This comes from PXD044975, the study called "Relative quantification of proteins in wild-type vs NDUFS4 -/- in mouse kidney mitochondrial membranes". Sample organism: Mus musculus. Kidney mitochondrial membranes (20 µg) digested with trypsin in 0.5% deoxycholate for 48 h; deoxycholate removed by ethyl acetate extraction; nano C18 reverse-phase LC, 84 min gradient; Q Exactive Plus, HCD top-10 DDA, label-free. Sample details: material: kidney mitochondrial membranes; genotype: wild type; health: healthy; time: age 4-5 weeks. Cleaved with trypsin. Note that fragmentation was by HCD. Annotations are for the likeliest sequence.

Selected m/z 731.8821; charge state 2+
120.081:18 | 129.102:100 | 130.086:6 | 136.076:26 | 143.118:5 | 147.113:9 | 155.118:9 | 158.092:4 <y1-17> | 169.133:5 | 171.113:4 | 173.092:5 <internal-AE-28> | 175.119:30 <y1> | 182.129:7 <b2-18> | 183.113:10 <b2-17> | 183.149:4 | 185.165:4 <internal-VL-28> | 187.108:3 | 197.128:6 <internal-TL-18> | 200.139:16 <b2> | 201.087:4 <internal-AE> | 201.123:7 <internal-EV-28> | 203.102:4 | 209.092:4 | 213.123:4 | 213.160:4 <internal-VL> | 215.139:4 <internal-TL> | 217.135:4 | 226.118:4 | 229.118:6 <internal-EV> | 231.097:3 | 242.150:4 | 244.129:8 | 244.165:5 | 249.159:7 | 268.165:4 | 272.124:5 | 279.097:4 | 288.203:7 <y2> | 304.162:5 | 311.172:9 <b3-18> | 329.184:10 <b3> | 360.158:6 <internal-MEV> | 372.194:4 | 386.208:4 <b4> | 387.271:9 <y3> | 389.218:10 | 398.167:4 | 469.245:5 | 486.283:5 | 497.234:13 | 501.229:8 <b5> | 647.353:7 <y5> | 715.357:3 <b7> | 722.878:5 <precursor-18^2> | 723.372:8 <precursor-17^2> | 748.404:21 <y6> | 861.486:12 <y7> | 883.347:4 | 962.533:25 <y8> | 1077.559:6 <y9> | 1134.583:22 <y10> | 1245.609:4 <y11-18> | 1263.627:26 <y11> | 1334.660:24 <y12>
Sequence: KAEGDTLTMEVLR - 99%
PTMs: none; Theoretical neutral mass: 1461.7497 Da; Matched intensity: 52%; Protein match: Solute carrier family 22 member 12 (Slc22a12, Q8CFZ5); Position in protein: 309-321; Neutral mass: 1461.750 Da; Residues whose order the peaks leave open: M9-E10